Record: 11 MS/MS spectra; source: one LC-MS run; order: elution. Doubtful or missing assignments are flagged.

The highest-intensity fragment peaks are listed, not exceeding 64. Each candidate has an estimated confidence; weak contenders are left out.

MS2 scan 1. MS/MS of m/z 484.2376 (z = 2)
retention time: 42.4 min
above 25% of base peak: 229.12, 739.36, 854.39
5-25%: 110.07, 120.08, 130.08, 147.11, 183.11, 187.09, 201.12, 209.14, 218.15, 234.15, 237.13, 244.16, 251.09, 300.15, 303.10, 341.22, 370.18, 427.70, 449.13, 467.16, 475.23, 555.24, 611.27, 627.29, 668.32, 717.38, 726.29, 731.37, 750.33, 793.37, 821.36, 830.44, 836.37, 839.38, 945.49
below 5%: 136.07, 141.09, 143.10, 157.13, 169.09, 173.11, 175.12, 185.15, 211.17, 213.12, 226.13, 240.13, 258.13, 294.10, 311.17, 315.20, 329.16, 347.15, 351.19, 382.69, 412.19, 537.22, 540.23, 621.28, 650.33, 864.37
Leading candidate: IDALGEEAK with a sodium ion in place of a proton (+21.982 Da) (unlocalised)
Certainty: 90%
Close rivals: none found
Neutral mass: 966.461 Da
Fragment matches:
147.11,y1
218.15,y2
555.24,y5
668.32,y6
739.36,y7
370.18,y7(2+)
854.39,y8
427.70,y8(2+)
229.12,b2
300.15,b3
621.28,b6
750.33,b7
821.36,b8
130.08,y1-NH3
537.22,y5-H2O
836.37,y8-H2O
201.12,a2
793.37,a8
475.23,precursor-H2O(2+)

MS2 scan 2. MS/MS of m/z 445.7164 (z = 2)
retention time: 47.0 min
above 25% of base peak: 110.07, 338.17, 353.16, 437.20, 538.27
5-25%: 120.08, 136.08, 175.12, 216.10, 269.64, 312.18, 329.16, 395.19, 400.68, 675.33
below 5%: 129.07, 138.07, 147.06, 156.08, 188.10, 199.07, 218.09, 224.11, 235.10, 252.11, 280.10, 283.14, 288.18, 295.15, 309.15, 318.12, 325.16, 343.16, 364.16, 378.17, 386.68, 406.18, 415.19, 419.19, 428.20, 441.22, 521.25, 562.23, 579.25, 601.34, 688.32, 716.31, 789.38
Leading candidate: TNHPEHR
Certainty: 99%
Close rivals: none found
Modified residues: none
Chemical formula: C36H55N15O12
Mass error: +3.1 ppm
Bonds covered: 6 of 6
Neutral mass: 889.418 Da
Order not fixed by the main ion series: none
Fragment matches:
175.12,y1
312.18,y2
441.22,y3
538.27,y4
269.64,y4(2+)
675.33,y5
338.17,y5(2+)
789.38,y6
395.19,y6(2+)
216.10,b2
353.16,b3
579.25,b5
716.31,b6
295.15,y2-NH3
521.25,y4-NH3
329.16,y5-H2O(2+)
386.68,y6-NH3(2+)
199.07,b2-NH3
562.23,b5-NH3
325.16,a3
688.32,a6
437.20,precursor-NH3(2+)
364.16,int. HPE
110.07,immonium H

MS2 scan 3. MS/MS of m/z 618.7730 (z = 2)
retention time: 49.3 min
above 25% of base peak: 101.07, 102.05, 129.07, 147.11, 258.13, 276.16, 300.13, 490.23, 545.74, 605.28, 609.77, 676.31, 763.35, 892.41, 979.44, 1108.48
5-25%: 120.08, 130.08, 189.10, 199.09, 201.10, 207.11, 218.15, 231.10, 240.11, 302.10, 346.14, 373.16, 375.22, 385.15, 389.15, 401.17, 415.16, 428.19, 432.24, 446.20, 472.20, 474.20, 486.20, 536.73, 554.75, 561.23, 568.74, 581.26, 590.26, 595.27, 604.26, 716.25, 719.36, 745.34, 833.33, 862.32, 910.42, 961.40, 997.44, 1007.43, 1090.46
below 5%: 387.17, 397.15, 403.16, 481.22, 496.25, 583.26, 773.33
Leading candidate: GAES[-18.0106]FSADDVEK
Certainty: 65%
Close rivals: GAE[-18.0106]SFSADDVEK (15%); GAESFS[-18.0106]ADDVEK (5%)
These differ only in where the modification sits.
Neutral mass: 1235.531 Da
Fragment matches under the best match:
147.11,y1
276.16,y2
375.22,y3
605.28,y5
676.31,y6
763.35,y7
910.42,y8
979.44,y9
1108.48,y10
554.75,y10(2+)
590.26,y11(2+)
474.20,b5
561.23,b6
862.32,b9
961.40,b10
745.34,y7-H2O
892.41,y8-H2O
481.22,y9-H2O(2+)
1090.46,y10-H2O
545.74,y10-H2O(2+)
581.26,y11-H2O(2+)
101.07,a2
446.20,a5
609.77,precursor-H2O(2+)
302.10,int. ADD
346.14,int. ES[-18.0106]F
401.17,int. ADDV
120.08,immonium F

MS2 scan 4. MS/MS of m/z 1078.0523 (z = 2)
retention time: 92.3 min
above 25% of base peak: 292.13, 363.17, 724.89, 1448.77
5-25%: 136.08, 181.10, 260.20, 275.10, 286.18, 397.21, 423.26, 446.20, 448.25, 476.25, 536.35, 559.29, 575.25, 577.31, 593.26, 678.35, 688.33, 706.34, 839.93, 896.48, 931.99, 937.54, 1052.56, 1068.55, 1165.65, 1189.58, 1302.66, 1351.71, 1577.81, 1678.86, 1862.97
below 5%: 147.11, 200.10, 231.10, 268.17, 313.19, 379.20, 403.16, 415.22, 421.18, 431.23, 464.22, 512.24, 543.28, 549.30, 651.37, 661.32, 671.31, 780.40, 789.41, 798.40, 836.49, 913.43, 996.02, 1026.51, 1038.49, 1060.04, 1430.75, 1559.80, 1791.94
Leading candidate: YQALTEPGELDTGKDLYIK as its M+1 isotope
Certainty: 99%
Close rivals: none found
Modified residues: none
Chemical formula: C97H152N22O33
Bonds covered: 15 of 18
Neutral mass: 2154.090 Da (M+1 peak)
Order not fixed by the main ion series: G8-E9, G13-K14, I18-K19
Fragment matches:
260.20,y2
423.26,y3
536.35,y4
651.37,y5
836.49,y7
937.54,y8
1052.56,y9
1165.65,y10
1351.71,y12
1448.77,y13
724.89,y13(2+)
1577.81,y14
789.41,y14(2+)
1678.86,y15
839.93,y15(2+)
1791.94,y16
896.48,y16(2+)
1862.97,y17
931.99,y17(2+)
996.02,y18(2+)
292.13,b2
363.17,b3
476.25,b4
706.34,b6
1430.75,y13-H2O
1559.80,y14-H2O
780.40,y14-H2O(2+)
275.10,b2-NH3
559.29,b5-H2O
688.33,b6-H2O
448.25,a4
678.35,a6
1068.55,precursor-H2O(2+)
200.10,int. QA
231.10,int. TE
268.17,int. ALT-H2O
286.18,int. ALT
313.19,int. QAL
397.21,int. PGEL
415.22,int. ALTE
512.24,int. PGELD
136.08,immonium Y

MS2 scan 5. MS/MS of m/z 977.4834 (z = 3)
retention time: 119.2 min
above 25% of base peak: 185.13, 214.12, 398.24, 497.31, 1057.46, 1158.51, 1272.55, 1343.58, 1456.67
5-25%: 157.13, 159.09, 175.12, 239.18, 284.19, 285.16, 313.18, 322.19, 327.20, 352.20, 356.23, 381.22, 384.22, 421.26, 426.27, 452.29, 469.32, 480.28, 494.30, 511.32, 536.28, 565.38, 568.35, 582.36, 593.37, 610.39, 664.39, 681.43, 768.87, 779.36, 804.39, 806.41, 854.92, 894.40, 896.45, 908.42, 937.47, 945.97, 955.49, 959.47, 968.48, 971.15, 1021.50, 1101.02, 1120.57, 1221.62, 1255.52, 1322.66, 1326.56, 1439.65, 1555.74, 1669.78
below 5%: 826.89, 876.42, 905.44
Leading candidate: KKGEFVGNATLDEM[+15.9949]ATTVLDSVTEETK as its M+1 isotope
Certainty: 90%
Close rivals: none found
Modified residues: oxidation on M14
Chemical formula: C124H205N31O48S
Bonds covered: 7 of 26
Neutral mass: 2929.428 Da (M+1 peak)
Order not fixed by the main ion series: K1-D12, E13-M14, D20-K27
Fragment matches:
908.42,y8
1021.50,y9
1120.57,y10
1221.62,y11
1322.66,y12
1669.78,y15
768.87,b14(2+)
804.39,b15(2+)
854.92,b16(2+)
905.44,b17(2+)
826.89,y15-NH3(2+)
945.97,b18-H2O(2+)
971.15,precursor-H2O(3+)

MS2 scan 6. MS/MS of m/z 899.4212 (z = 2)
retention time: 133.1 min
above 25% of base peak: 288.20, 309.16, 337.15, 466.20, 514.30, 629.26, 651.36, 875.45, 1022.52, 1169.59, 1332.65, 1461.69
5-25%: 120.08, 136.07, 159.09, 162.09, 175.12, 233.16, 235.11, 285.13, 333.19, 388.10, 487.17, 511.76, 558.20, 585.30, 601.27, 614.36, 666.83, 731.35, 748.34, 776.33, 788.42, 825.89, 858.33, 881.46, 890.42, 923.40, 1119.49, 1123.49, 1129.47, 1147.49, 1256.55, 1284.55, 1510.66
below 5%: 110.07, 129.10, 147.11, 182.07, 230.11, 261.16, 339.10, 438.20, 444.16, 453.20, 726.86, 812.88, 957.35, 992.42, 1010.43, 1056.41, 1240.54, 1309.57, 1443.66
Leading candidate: [+26.0157]-FYEYFFSHHPELR
Certainty: 90%
Close rivals: none found
Modified residues: an acetaldehyde adduct on the N-terminus
Mass error: -1.8 ppm
Bonds covered: 11 of 12
Neutral mass: 1796.828 Da
Order not fixed by the main ion series: P10-E11
Fragment matches:
175.12,y1
288.20,y2
514.30,y4
651.36,y5
788.42,y6
875.45,y7
1022.52,y8
511.76,y8(2+)
1169.59,y9
585.30,y9(2+)
1332.65,y10
666.83,y10(2+)
1461.69,y11
731.35,y11(2+)
812.88,y12(2+)
337.15,b2
466.20,b3
629.26,b4
776.33,b5
923.40,b6
1010.43,b7
1147.49,b8
1284.55,b9
992.42,b7-H2O
1129.47,b8-H2O
309.16,a2
601.27,a4
748.34,a5
1119.49,a8
1256.55,a9
890.42,precursor-H2O(2+)
235.11,int. FS
110.07,immonium H
120.08,immonium F
136.07,immonium Y

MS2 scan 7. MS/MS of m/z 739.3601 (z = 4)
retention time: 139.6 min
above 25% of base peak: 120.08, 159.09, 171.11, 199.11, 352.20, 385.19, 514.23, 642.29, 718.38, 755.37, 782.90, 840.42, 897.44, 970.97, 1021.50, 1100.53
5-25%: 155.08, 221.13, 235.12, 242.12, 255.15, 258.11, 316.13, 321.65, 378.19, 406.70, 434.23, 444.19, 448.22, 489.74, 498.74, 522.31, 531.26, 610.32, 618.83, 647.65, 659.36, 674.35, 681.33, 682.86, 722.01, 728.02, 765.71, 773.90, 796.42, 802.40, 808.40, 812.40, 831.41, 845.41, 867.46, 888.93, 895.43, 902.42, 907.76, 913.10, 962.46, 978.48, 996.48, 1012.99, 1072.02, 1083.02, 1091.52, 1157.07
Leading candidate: [+26.0157]-TAWEQLGTTFNDEAQQQLAHHGLPHV
Certainty: 80%
Close rivals: none found
Neutral mass: 2953.411 Da
Fragment matches:
255.15,y2
352.20,y3
522.31,y5
659.36,y6
796.42,y7
867.46,y8
618.83,y11(2+)
682.86,y12(2+)
718.38,y13(2+)
782.90,y14(2+)
840.42,y15(2+)
897.44,y16(2+)
970.97,y17(2+)
647.65,y17(3+)
1021.50,y18(2+)
681.33,y18(3+)
1072.02,y19(2+)
1100.53,y20(2+)
1157.07,y21(2+)
199.11,b2
385.19,b3
514.23,b4
642.29,b5
755.37,b6
812.40,b7
610.32,y11-NH3(2+)
674.35,y12-NH3(2+)
773.90,y14-H2O(2+)
831.41,y15-H2O(2+)
888.93,y16-NH3(2+)
962.46,y17-NH3(2+)
1012.99,y18-NH3(2+)
1091.52,y20-H2O(2+)
895.43,b8-H2O
996.48,b9-H2O
171.11,a2
235.12,int. PH
258.11,int. EQ
316.13,int. WE
444.19,int. WEQ
120.08,immonium F
159.09,immonium W

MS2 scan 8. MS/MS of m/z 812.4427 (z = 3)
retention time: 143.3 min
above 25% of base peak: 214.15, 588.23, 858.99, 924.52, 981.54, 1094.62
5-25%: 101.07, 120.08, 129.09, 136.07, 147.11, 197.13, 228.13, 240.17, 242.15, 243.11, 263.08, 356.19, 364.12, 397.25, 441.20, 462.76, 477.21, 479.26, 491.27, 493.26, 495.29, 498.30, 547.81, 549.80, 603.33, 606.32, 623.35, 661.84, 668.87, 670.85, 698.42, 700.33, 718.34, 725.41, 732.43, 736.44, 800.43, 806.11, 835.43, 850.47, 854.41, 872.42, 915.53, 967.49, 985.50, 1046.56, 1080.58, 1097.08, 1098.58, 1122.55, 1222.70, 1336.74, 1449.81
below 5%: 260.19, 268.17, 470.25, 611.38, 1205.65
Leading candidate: QITDM[+15.9949]LPGILNQLGPESLTHLK as its M+1 isotope
Certainty: 99%
Close rivals: none found
Modified residues: oxidation on M5
Chemical formula: C107H180N28O34S
Bonds covered: 15 of 21
Neutral mass: 2434.306 Da (M+1 peak)
Order not fixed by the main ion series: Q1-I2, D4-M5, P7-G8, P15-E16, S17-L18, H20-L21
Fragment matches:
147.11,y1
397.25,y3
498.30,y4
698.42,y6
924.52,y8
462.76,y8(2+)
981.54,y9
491.27,y9(2+)
1094.62,y10
547.81,y10(2+)
1222.70,y11
1336.74,y12
668.87,y12(2+)
1449.81,y13
725.41,y13(2+)
858.99,y16(2+)
915.53,y17(2+)
1046.56,y19(2+)
1097.08,y20(2+)
242.15,b2
718.34,b6
872.42,b8
985.50,b9
1098.58,b10
1205.65,y11-NH3
603.33,y11-NH3(2+)
850.47,y16-NH3(2+)
441.20,b4-NH3
588.23,b5-NH3
700.33,b6-H2O
854.41,b8-H2O
967.49,b9-H2O
1080.58,b10-H2O
101.07,a1
214.15,a2
806.11,precursor-H2O(3+)
228.13,int. LN
268.17,int. LPG
356.19,int. LNQ
364.12,int. TDM[+15.9949]
495.29,int. PGILN
623.35,int. PGILNQ

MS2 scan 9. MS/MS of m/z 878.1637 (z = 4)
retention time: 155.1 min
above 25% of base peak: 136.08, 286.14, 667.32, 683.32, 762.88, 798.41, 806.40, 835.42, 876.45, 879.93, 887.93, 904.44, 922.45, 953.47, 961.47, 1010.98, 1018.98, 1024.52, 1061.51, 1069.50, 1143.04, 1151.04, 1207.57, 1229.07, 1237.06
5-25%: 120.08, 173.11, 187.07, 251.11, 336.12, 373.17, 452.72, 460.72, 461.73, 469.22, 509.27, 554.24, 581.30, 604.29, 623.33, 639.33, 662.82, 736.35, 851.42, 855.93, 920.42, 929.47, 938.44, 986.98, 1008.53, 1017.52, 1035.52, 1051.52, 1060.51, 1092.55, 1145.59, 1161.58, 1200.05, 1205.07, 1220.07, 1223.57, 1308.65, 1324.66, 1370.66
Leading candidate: DAVMHLPASIGDYTDFYSSIYHATNVGIM[+15.9949]FR as its M+2 isotope
Certainty: 99%
Close rivals: none found
Modified residues: oxidation on M29
Chemical formula: C158H231N39O48S2
Bonds covered: 20 of 30
Neutral mass: 3508.626 Da (M+2 peak)
Order not fixed by the main ion series: D1-A2, M4-H5, P7-A8, S19-I20, A23-V26, G27-I28, M29-R31
Fragment matches:
469.22,y3
639.33,y5
1024.52,y9
1161.58,y10
581.30,y10(2+)
1324.66,y11
662.82,y11(2+)
762.88,y13(2+)
806.40,y14(2+)
887.93,y15(2+)
961.47,y16(2+)
1018.98,y17(2+)
1069.50,y18(2+)
1151.04,y19(2+)
1237.06,y21(2+)
187.07,b2
286.14,b3
554.24,b5
667.32,b6
835.42,b8
922.45,b9
461.73,b9(2+)
1035.52,b10
1092.55,b11
1207.57,b12
604.29,b12(2+)
736.35,b14(2+)
855.93,y15-CH4SO(2+)
929.47,y16-CH4SO(2+)
986.98,y17-CH4SO(2+)
1060.51,y18-H2O(2+)
904.44,b9-H2O
452.72,b9-H2O(2+)
1017.52,b10-H2O
509.27,b10-H2O(2+)
336.12,int. GDY
373.17,int. SIGD
120.08,immonium F
136.08,immonium Y

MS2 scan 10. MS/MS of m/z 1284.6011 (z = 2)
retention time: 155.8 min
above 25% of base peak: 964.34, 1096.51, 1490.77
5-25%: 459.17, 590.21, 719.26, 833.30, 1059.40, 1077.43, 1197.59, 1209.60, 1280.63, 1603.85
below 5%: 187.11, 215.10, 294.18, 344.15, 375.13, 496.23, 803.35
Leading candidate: DVEDMENMLPIALPSSSELSDFK as its M+1 isotope
Certainty: 99%
Close rivals: none found
Modified residues: none
Chemical formula: C110H175N25O41S2
Bonds covered: 13 of 22
Neutral mass: 2567.188 Da (M+1 peak)
Order not fixed by the main ion series: D1-V2, P10-I11, P14-L19, S20-D21, F22-K23
Fragment matches:
294.18,y2
496.23,y4
1096.51,y10
1209.60,y11
1280.63,y12
1490.77,y14
1603.85,y15
215.10,b2
344.15,b3
459.17,b4
590.21,b5
719.26,b6
833.30,b7
964.34,b8
1077.43,b9
1059.40,b9-H2O
187.11,a2
375.13,int. MEN

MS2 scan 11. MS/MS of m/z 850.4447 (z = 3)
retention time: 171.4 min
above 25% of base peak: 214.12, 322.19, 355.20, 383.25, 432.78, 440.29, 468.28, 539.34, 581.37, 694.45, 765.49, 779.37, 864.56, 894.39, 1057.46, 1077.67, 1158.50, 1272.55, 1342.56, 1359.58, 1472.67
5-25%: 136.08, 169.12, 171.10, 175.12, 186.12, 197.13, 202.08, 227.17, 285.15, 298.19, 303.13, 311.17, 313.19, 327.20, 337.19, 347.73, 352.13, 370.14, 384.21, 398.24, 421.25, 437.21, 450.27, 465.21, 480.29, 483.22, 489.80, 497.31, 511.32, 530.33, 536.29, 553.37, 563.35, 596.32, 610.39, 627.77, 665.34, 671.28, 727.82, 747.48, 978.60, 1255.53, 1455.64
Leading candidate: [+26.0157]-LGTGLLLAVNVLSNTYDNEDVFR
Certainty: 55%
Close rivals: none found
Neutral mass: 2548.312 Da
Fragment matches:
175.12,y1
322.19,y2
421.25,y3
536.29,y4
779.37,y6
894.39,y7
1057.46,y8
1158.50,y9
1272.55,y10
1359.58,y11
1472.67,y12
197.13,b2
355.20,b4
468.28,b5
581.37,b6
694.45,b7
765.49,b8
864.56,b9
978.60,b10
1077.67,b11
1255.53,y10-NH3
627.77,y10-H2O(2+)
1342.56,y11-NH3
671.28,y11-H2O(2+)
1455.64,y12-NH3
337.19,b4-H2O
450.27,b5-H2O
563.35,b6-H2O
747.48,b8-H2O
327.20,a4
440.29,a5
553.37,a6
186.12,int. VN-CO
202.08,int. SN
214.12,int. VN
285.15,int. AVN
303.13,int. SNT
313.19,int. VNV
398.24,int. LAVN
136.08,immonium Y

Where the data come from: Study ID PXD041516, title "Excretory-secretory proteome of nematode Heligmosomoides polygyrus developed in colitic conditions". organism=Heligmosomoides polygyrus bakeri. Sample details: material: excretory-secretory products; time: L4 stage (6 days post infection). The protease used was trypsin. Data acquired on LTQ Orbitrap Elite.